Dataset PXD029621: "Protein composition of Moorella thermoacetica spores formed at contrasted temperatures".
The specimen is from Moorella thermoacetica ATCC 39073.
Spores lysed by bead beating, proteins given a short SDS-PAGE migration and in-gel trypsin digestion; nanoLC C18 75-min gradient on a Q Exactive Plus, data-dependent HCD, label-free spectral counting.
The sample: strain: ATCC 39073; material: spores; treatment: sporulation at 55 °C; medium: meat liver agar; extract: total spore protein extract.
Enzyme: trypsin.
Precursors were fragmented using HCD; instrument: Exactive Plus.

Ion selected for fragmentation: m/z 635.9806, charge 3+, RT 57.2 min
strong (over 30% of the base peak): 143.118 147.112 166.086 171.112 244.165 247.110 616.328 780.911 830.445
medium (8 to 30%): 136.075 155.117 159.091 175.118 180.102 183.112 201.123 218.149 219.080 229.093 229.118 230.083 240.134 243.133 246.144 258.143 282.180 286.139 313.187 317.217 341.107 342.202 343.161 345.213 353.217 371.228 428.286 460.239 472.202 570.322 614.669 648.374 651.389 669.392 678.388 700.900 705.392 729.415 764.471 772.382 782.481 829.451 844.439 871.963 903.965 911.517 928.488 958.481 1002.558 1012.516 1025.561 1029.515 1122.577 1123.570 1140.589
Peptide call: AVDLLM(ox)AM(ox)ANDLGVDTPK 99%
Modifications: oxidation on M6 and oxidation on M8; Formula: C80H136N20O29S2; Error: -1.2 ppm; Explained intensity: 30%; Bond coverage: 11 of 17; Protein match: Carbon monoxide dehydrogenase/acetyl-CoA synthase subunit beta (P27989); Location: 556-573; Species: Moorella thermoacetica; Measured neutral mass: 1904.920 Da; Order not shown by the fragments: A1-V2, L4-M8, G13-V14
Interpreted peaks:
* 147.112 = y1
* 244.165 = y2
* 345.213 = y3
* 460.239 = y4
* 616.328 = y6
* 729.415 = y7
* 844.439 = y8
* 958.481 = y9
* 1029.515 = y10
* 171.112 = b2
* 286.139 = b3
* 143.118 = a2
* 258.143 = a3
* 342.202 = DLL internal
* 343.161 = NDL internal
Apparently also in the isolation window: VM(ox)VC(cam)LREPSLGPSFGIK (3+, m/z 636.00): b2 247.110, y3 317.217, y6 648.374, y7 705.392, y10 1002.558